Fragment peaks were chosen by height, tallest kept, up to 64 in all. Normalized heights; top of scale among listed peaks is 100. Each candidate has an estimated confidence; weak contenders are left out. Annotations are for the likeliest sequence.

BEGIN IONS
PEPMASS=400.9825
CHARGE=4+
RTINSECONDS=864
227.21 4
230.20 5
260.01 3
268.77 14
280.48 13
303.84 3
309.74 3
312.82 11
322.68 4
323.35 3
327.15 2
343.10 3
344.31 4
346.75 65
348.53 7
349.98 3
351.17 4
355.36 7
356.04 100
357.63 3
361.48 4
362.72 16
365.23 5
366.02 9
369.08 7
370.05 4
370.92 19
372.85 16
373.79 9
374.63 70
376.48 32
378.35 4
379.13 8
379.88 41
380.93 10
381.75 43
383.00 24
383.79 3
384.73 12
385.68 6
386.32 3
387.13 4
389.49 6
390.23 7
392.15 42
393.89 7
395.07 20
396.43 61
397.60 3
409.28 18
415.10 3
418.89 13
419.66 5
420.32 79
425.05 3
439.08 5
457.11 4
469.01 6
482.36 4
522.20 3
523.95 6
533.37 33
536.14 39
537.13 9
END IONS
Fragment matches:
y1	376.48
y2	536.14
y2++	268.77
y4++	381.75
b2++	362.72
b3++	420.32
b5++	533.37
b5+++	356.04
y2 13C	537.13
Assignment: (tmt)-K(tmt)HDPEC(cam)K(tmt), very likely, 85%; else something unlisted, long shot, 15%
PTMs: a TMT 6/10/11-plex tag on the N-terminus, a TMT 6/10/11-plex tag on K1, carbamidomethylation on C6 and a TMT 6/10/11-plex tag on K7; Molecular formula: C61[13C]12H120N15[15N]3O19S; Calculated mass: 1599.9011 Da; Error: -0.2 ppm; Protein: Coiled-coil domain-containing protein 50 (Ccdc50, Q810U5); Location: 232-238; Protein's organism: Mus musculus; Neutral mass: 1599.901 Da; Residues the ladder does not order: K1-H2, P4-E5

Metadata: Source species: Mus musculus. Protease used: trypsin. Fragmentation used: CID. Fragment masses are of low resolution, good to about 0.5 m/z.